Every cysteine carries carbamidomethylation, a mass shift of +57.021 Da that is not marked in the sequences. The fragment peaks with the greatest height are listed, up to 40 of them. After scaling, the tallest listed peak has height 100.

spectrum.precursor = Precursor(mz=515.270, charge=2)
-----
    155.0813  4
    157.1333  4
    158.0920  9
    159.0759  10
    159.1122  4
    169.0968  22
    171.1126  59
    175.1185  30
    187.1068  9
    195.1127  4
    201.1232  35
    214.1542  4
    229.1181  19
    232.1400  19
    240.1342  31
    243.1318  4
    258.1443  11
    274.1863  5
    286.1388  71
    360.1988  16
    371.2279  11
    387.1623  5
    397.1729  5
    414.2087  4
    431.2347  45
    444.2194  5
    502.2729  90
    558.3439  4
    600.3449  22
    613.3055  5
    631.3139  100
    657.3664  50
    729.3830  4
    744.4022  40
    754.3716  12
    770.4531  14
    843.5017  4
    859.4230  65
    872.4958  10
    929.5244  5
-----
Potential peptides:
- GLDLEAAQGR 99%
Monoisotopic mass: 1028.5251 Da | Cleavages seen: 8 of 9 | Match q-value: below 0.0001 | Neutral mass: 1028.525 Da | Stretches of unproven order: G1-L2
Fragment matches:
158.0920	y_1-17
171.1126	b_2
175.1185	y_1
201.1232	internal LD-28
229.1181	internal LD
232.1400	y_2
243.1318	internal LE
258.1443	a_3
286.1388	b_3
360.1988	y_3
414.2087	y_4-17
431.2347	y_4
502.2729	y_5
613.3055	y_6-18
631.3139	y_6
744.4022	y_7
859.4230	y_8
Further peaks fit a co-eluting peptide: VSALGPGGLTR [z=2] - b_2 187.1068, b_4 371.2279, y_6 600.3449, y_7 657.3664, y_8 770.4531

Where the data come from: The sample originates from Pseudomonas aeruginosa PAO1. The sample: material: cells; medium: M9 minimal medium; time: 16 h (mid-log phase). Protease used: trypsin. Instrument used: Q Exactive.